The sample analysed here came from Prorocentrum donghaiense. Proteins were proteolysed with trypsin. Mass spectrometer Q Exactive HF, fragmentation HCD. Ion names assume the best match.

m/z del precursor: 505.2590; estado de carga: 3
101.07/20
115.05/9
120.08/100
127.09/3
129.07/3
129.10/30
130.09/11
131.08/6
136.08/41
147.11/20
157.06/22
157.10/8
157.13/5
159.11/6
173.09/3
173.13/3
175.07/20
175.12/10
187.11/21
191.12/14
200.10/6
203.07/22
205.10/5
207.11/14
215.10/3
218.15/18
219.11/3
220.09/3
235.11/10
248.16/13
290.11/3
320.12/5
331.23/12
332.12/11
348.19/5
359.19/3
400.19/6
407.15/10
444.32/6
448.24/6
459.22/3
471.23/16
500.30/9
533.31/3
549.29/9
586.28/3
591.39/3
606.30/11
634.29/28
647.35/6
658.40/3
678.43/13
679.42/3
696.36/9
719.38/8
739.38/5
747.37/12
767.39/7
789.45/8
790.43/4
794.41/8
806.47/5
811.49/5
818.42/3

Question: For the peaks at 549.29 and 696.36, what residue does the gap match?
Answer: Here the gap is 147.07, a match for phenylalanine (F) with its residue mass of 147.07.

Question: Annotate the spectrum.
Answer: 120.08 [Imm-F], 129.10 [y1-H2O], 130.09 [y1-NH3], 136.08 [Imm-Y], 147.11 [y1], 173.09 [internal TA], 191.12 [internal AF-CO], 207.11 [internal AY-CO], 219.11 [internal AF], 235.11 [internal AY], 248.16 [y2], 348.19 [internal AYL], 359.19 [y3-H2O], 400.19 [b3], 448.24 [y4], 471.23 [b4], 549.29 [y5], 606.30 [a5], 634.29 [b5], 696.36 [y6], 719.38 [a6], 747.37 [b6], 767.39 [y7], 818.42 [b7]

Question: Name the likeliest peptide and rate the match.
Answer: RNEAYLAFTAETK
Confidence: 99%
Other contenders: none

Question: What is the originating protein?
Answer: Cilia- and flagella-associated protein 206 (PCOR1329_LOCUS70294, A0ABN9WWD7, Prorocentrum cordatum), residues 125 to 137.

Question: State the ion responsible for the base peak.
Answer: The m/z 120.08 peak is Imm-F, meaning the immonium ion of phenylalanine.

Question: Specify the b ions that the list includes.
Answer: b3, b4, b5, b6 and b7.